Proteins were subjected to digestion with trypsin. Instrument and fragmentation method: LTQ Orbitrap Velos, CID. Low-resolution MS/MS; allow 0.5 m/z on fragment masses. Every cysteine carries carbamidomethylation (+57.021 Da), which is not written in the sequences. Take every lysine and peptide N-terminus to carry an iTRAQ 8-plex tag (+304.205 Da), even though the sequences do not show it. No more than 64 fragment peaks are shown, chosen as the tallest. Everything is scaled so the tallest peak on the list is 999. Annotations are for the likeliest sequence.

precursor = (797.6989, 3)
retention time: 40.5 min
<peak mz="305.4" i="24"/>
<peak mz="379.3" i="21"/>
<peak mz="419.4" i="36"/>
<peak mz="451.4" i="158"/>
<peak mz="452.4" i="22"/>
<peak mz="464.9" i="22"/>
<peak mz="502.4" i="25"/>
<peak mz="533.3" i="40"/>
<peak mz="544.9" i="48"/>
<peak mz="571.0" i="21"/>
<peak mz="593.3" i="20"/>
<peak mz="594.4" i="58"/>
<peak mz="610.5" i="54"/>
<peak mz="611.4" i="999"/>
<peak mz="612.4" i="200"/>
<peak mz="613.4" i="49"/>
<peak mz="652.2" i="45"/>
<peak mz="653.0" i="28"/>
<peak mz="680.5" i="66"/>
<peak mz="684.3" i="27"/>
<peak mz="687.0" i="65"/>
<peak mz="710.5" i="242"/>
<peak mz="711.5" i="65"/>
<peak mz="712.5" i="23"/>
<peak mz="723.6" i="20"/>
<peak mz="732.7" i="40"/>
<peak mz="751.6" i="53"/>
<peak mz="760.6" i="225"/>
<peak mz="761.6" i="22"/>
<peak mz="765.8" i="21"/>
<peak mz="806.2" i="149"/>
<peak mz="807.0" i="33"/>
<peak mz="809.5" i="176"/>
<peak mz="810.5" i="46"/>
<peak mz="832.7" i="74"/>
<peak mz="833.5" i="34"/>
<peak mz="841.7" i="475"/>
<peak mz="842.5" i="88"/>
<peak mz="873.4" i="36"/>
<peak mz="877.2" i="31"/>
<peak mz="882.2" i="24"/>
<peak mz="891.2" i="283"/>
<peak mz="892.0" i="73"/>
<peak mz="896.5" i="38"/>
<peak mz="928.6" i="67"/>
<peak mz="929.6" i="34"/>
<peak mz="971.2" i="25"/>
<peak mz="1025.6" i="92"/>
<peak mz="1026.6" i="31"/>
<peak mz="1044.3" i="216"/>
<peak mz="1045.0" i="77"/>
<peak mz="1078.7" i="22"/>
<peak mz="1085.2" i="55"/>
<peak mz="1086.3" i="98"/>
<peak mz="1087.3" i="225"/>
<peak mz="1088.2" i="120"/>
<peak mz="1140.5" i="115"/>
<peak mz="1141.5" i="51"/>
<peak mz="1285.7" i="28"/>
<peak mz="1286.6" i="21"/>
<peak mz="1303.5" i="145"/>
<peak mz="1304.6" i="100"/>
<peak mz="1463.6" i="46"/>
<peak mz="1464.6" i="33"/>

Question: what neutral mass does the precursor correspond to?
First m/z − 1.00728, then × 3: 2390.075 Da.

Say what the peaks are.
y1 +K at 451.4; y2 +C at 611.4; y3 +V at 710.5; y5 +M(+15.99)A at 928.6; y5++ at 464.9; y6++ +C at 544.9; b1 +N at 419.4; b2 +N at 533.3; b3 +F at 680.5; b4 +E at 809.5; b5 +S at 896.5; b6 +E at 1025.6; b7 +D at 1140.5; b7++ at 571.0; b8 +Y at 1303.5; b9 +C at 1463.6; b10++ +M(+15.99) at 806.2; b11++ +A at 841.7; b12++ +V at 891.2; b13++ +C at 971.2; y2-NH3 at 594.4; b8-H2O at 1285.7; y1 isotope at 452.4; y2 isotope at 612.4; y3 isotope at 711.5; b4 isotope at 810.5; y5 isotope at 929.6; b6 isotope at 1026.6; b7 isotope at 1141.5; b8 isotope at 1304.6; b9 isotope at 1464.6

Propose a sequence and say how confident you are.
1. NNFESEDYCM(+15.99)AVCK (confidence 99%)